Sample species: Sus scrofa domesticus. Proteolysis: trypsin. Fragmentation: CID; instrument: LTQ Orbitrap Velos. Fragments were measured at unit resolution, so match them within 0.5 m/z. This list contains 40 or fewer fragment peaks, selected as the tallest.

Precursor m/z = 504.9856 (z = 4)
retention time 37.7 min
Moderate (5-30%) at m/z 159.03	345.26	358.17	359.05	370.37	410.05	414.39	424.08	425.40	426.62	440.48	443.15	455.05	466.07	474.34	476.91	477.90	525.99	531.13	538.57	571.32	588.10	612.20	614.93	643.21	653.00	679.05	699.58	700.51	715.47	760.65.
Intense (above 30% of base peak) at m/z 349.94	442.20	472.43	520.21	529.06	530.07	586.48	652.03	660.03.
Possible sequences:
- LGRN(+0.98)EKFDFGHWGHC(+57.02)R - 0.95
Modified residues: deamidation on N4 and carbamidomethylation on C15
Molecular formula: C89H125N29O24S
Calculated mass: 2015.9173 Da
Precursor mass error: -2.0 ppm
Labelled peaks: imm(W) 159.03 | b_7 2+ 424.08 | y_10 3+ 440.48 | b_4 442.20 | b_4 isotope 443.15 | y_3 472.43 | y_8 2+ 529.06 | b_5 571.32 | y_9 2+ 586.48 | b_11 2+ 652.03 | y_10 2+ 660.03 | b_6 699.58 | y_5 715.47